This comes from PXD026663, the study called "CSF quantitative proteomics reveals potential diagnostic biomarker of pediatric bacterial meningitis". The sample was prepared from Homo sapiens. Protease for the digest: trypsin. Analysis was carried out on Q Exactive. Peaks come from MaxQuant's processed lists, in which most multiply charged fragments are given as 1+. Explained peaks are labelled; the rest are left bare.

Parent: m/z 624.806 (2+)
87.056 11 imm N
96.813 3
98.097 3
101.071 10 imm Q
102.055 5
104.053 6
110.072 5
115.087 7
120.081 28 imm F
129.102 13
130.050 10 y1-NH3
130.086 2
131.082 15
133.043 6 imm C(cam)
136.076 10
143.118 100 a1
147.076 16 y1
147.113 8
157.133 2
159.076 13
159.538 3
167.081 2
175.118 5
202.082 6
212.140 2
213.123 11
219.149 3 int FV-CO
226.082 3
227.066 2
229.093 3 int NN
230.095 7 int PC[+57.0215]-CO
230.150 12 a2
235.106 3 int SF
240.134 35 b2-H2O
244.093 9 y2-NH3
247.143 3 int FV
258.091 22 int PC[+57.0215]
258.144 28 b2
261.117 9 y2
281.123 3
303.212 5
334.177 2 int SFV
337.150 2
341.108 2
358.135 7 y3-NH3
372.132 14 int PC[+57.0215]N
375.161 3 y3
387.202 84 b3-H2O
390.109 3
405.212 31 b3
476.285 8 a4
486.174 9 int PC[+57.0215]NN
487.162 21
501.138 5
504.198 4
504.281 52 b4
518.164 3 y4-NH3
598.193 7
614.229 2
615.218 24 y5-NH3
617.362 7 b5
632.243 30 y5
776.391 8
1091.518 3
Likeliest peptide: [+57.0215]-ISFVIPC[+57.0215]NNQ
P(correct): 75%
Measured neutral mass: 1247.597 Da